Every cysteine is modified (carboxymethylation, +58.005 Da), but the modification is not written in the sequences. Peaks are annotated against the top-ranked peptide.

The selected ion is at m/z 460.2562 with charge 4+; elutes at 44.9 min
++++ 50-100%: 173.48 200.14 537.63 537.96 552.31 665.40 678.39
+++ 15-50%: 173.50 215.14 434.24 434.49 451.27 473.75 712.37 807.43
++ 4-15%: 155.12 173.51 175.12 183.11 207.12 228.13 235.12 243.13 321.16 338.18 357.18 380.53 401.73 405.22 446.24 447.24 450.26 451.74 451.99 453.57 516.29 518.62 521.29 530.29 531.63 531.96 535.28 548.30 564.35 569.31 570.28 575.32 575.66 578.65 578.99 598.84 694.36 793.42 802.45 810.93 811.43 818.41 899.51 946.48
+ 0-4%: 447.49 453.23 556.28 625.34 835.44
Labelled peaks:
m/z 175.12: y1
m/z 200.14: a2
m/z 228.13: b2
m/z 321.16: y2-NH3
m/z 338.18: y2
m/z 401.73: y6++
m/z 434.24: y3-NH3
m/z 450.26: y7++
m/z 451.27: y3
m/z 518.62: y13+++
m/z 535.28: y4-NH3
m/z 537.63: y14+++
m/z 537.96: y14+++ M+1
m/z 552.31: y4
m/z 575.32: y15+++
m/z 575.66: y15+++ M+1
m/z 598.84: y10++
m/z 665.40: y5
m/z 802.45: y6
m/z 835.44: b8-NH3
m/z 899.51: y7
Putative peptide: NLGSNRPLSPHITIYR
Probability correct: 99%
Could also be: n/a
Modifications: none
Elemental formula: C81H132N26O23
Mass error: -0.1 ppm
Bond coverage: 11 of 15
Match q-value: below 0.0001
Taxon: Sus scrofa
Order taken from the database: S4-R6, P7-S9

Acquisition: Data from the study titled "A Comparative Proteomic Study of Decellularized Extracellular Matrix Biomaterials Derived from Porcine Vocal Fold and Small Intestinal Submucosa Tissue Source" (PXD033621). Sample organism: Sus scrofa. Recorded for this sample: material: vocal fold; treatment: native (not decellularized). The digestion used trypsin. Recorded on Orbitrap Fusion.